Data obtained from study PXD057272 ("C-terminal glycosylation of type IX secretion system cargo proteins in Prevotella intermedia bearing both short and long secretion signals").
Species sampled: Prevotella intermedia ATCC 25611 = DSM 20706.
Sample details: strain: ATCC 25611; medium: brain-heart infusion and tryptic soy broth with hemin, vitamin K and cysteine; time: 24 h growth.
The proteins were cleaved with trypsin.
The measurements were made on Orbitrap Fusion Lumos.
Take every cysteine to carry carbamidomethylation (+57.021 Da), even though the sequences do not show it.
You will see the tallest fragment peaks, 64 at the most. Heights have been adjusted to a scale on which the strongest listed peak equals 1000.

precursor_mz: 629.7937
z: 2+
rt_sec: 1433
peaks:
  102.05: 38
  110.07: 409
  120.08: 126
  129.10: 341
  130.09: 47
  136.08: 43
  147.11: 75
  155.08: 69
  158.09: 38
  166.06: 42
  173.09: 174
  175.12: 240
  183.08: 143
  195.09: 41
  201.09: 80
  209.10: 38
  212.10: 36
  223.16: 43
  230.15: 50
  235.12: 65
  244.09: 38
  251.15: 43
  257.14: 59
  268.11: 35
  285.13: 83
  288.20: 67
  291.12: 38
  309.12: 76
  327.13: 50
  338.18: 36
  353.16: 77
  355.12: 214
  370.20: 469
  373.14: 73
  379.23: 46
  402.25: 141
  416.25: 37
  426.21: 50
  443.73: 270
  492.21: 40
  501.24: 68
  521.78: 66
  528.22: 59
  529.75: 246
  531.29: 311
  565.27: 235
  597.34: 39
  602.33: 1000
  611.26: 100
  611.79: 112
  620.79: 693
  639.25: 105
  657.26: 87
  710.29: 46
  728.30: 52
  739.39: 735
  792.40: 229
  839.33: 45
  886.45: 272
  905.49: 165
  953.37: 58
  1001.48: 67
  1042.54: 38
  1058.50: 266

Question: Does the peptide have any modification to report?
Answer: No, none.

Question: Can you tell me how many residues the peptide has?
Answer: The peptide has 11 residues.

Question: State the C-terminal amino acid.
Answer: Arginine, i.e. R.

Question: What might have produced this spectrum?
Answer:
  EAGDFHAENIR 99%

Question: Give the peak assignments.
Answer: y1 +R (175.12); y2 +I (288.20); y3 +N (402.25); y4 +E (531.29); y5 +A (602.33); y6 +H (739.39); y6++ (370.20); y7 +F (886.45); y7++ (443.73); y8 +D (1001.48); y8++ (501.24); y9 +G (1058.50); y9++ (529.75); y10++ +A (565.27); b2 +EA (201.09); b4 +GD (373.14); b6 +FH (657.26); b7 +A (728.30); y1-NH3 (158.09); b2-H2O (183.08); b4-H2O (355.12); b6-H2O (639.25); b7-H2O (710.29); b8-H2O (839.33); b9-H2O (953.37); a1 (102.05); a2 (173.09); p-H2O++ (620.79); internal-HA (209.10); internal-EN (244.09); internal-FH-CO (257.14); internal-FH (285.13); imm H (110.07); imm F (120.08)

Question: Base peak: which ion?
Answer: mz=602.33; ion=y5; description=the last 5 residues (AENIR), charge 1+

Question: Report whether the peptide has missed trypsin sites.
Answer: Count: 0.